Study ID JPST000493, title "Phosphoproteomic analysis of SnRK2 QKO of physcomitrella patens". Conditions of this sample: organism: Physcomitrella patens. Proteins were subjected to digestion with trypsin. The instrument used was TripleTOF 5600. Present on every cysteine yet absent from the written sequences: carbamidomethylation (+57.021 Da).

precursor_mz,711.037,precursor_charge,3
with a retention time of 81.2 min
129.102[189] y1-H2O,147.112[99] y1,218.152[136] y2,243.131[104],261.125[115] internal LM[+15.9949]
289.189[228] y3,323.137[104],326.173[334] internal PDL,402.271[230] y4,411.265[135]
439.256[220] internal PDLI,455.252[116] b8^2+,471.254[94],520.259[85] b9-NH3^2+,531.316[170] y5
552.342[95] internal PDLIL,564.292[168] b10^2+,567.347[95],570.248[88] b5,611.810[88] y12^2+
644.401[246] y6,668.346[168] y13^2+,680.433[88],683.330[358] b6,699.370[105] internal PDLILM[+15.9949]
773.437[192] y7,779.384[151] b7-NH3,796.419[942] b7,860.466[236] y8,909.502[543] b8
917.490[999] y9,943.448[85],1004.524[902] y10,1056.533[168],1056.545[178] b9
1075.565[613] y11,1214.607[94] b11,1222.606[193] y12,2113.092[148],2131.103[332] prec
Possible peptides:
1. DNKPDLILM[+15.9949]ASGSELEIAAK (firm)
Formula: C91H155N23O33S; Matched intensity: 89%; Bond coverage: 15 of 19; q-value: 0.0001